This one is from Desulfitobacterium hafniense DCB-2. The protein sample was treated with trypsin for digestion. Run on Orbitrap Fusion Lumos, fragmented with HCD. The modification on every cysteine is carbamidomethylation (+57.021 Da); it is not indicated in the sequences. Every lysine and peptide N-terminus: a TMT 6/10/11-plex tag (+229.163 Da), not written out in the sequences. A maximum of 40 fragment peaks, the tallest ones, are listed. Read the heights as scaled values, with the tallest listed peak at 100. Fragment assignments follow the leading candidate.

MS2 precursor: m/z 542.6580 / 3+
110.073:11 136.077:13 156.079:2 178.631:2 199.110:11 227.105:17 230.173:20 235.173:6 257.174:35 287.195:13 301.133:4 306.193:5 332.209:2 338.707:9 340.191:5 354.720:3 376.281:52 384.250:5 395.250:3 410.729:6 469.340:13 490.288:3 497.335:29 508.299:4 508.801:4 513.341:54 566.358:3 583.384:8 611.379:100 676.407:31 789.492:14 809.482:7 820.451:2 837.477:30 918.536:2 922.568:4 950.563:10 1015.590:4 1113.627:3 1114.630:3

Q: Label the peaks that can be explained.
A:
376.281,y1 +K
513.341,y2 +H
257.174,y2++
676.407,y3 +Y
338.707,y3++
789.492,y4 +L
395.250,y4++
918.536,y5 +E
1015.590,y6 +P
508.299,y6++
287.195,b1 +G
384.250,b2 +P
497.335,b3 +I
611.379,b4 +N
837.477,b6 +PE
950.563,b7 +L
1113.627,b8 +Y
820.451,b6-NH3
469.340,a3
583.384,a4
809.482,a6
922.568,a7
199.110,int PE-CO
227.105,int PE
301.133,int YH
340.191,int PEL
110.073,immonium H
136.077,immonium Y
230.173,intact tag
508.801,y6++ M+1
1114.630,b8 M+1

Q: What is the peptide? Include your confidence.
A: GPINPELYHK (confident, 99%)

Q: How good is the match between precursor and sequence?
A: The mass error is +11.0 ppm, as the calculated m/z is 542.6520.

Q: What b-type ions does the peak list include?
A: b1, b2, b3, b4, b6, b7 and b8.

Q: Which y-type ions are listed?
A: y1, y2, y3, y4, y5 and y6.

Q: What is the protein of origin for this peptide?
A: Citrate synthase (Dhaf_0903, B8FY79), residues 25 to 34.